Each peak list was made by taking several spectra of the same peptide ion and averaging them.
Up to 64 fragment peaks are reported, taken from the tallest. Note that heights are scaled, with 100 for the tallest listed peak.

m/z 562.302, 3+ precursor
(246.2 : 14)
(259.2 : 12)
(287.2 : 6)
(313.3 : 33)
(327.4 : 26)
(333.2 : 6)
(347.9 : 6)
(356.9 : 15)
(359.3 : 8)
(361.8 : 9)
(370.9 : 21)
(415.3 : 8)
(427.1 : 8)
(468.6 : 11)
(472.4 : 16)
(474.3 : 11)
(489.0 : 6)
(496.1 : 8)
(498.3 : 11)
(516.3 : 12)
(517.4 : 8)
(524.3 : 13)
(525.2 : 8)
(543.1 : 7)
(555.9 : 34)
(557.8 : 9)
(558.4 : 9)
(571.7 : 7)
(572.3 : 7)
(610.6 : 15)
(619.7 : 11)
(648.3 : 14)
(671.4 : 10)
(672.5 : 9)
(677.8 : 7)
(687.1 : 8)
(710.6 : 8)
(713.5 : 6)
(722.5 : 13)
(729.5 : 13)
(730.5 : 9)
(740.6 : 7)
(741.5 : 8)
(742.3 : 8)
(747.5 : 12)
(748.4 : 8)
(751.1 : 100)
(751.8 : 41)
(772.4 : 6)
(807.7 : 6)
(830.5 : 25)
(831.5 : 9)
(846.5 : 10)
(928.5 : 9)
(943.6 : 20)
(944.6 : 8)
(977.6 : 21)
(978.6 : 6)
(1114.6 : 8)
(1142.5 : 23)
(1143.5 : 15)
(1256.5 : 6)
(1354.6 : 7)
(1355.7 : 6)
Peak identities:
751.1	y14(2+)
313.3	b4
830.5	y8
977.6	y9
246.2	y2
729.5	y7
722.5	y13(2+)
474.3	y4
498.3	b10-H2O(2+)
557.8	y10(2+)
672.5	y6
831.5	y8 13C
359.3	y3
687.1	y12(2+)
1114.6	y10
287.2	y5(2+)
978.6	y9 13C
807.7	y15(2+)
713.5	y13-H2O(2+)
Rank 1: AIGAEEHFTGVVDLVK
Conf.: almost certain
Mods: none
Intensity explained: 38%
Backbone bonds with an ion: 13 of 15
Protein match: Elongation factor G (fusA, P0A6M8)
Protein positions: 172-187
Residues whose order the peaks leave open: V15-K16

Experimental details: Sample origin: Escherichia coli. Frag. method: HCD. Fragments were measured at unit resolution, so match them within 0.5 m/z.